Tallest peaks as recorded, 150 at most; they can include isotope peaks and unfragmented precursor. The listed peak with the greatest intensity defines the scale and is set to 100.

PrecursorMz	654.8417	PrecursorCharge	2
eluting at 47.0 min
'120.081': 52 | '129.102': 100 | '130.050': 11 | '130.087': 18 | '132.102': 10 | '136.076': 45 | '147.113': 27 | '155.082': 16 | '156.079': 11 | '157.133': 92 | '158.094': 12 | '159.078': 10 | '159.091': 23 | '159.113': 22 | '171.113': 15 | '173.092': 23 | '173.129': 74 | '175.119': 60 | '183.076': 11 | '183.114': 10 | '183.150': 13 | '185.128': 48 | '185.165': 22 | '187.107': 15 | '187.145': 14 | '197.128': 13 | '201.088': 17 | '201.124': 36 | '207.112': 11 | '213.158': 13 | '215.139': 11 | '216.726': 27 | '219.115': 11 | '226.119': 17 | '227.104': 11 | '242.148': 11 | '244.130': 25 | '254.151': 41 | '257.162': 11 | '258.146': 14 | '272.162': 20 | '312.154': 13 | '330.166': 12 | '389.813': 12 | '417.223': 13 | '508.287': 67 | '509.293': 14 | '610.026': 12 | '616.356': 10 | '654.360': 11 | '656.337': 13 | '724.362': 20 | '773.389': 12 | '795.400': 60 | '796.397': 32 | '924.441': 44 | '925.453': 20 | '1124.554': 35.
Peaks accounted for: 157.133 a2, 173.129 internal-IS-CO, 508.287 y4, 175.119 y1, 795.400 y7, 185.128 b2, 136.076 immonium Y, 924.441 y8, 254.151 b3-H2O, 201.124 internal-IS, 1124.554 y10, 796.397 y7 M+1, 173.092 internal-AT, 724.362 y6, 272.162 b3, 925.453 y8 M+1, 201.088 internal-EA, 155.082 internal-AT-H2O, 171.113 internal-AV, 509.293 y4 M+1, 312.154 internal-SLE-H2O, 158.094 y1-NH3, 330.166 internal-SLE, 183.076 internal-EA-H2O, 257.162 y2-NH3, 183.114 internal-IS-H2O
Possible identities:
* AISLEATDYAVR	very high
Calculated monoisotopic mass: 1307.6721 Da | Bonds covered: 7 of 11 | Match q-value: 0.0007 | Neutral mass: 1307.669 Da | Order taken from the database: A1-I2, T7-D8, Y9-V11

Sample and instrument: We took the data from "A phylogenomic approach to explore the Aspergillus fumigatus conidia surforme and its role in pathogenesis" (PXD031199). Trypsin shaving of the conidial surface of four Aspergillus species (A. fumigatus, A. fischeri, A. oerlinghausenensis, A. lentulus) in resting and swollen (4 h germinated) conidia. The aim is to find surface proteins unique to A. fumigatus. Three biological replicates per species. Sample conditions: material: conidial surface peptides (trypsin shaving); medium: potato dextrose agar. The sample was digested using trypsin. Mass spectrometer: Q Exactive HF.